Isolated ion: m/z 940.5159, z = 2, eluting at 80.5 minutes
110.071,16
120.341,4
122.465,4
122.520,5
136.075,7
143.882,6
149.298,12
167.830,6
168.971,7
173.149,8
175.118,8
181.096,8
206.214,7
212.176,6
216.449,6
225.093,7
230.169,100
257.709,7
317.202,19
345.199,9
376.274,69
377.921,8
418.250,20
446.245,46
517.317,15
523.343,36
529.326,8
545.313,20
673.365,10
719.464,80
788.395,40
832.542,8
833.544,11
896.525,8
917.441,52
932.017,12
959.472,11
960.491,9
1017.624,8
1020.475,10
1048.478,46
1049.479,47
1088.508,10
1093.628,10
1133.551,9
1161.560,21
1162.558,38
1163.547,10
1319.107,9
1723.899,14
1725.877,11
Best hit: [TMT6plex]-SEVQDEMLPVFK[TMT6plex]
Match probability: 99%
Modified residues: a TMT 6/10/11-plex tag on the N-terminus and a TMT 6/10/11-plex tag on K12 | Molecular formula: C79[13C]8H140N16[15N]2O25S | Calculated mass: 1879.0167 Da | Precursor mass error: +0.3 ppm | Explained intensity: 66% | Bonds covered: 10 of 11 | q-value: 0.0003 | Protein: HEAT repeat-containing protein 1 (Heatr1, G3X9B1) | Taxon: Mus musculus
Identified fragments: cleaved tag (230.17), b(1) (317.20), y(1) (376.27), a(2) (418.25), b(2) (446.25), a(3) (517.32), y(2) (523.34), b(3) (545.31), b(4) (673.37), y(4) (719.46), b(5) (788.40), y(5) (832.54), b(6) (917.44), b(7) (1048.48), b(7) 13C (1049.48), b(8) (1161.56)

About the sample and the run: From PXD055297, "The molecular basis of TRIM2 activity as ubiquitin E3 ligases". Organisms in this study: Homo sapiens and Mus musculus. Recorded for this sample: method: TMT isobaric labelling, high pH reversed-phase fractionation, nanoLC-MS/MS DDA; fraction: fraction 11. For digestion, trypsin was used. Fragmentation = HCD.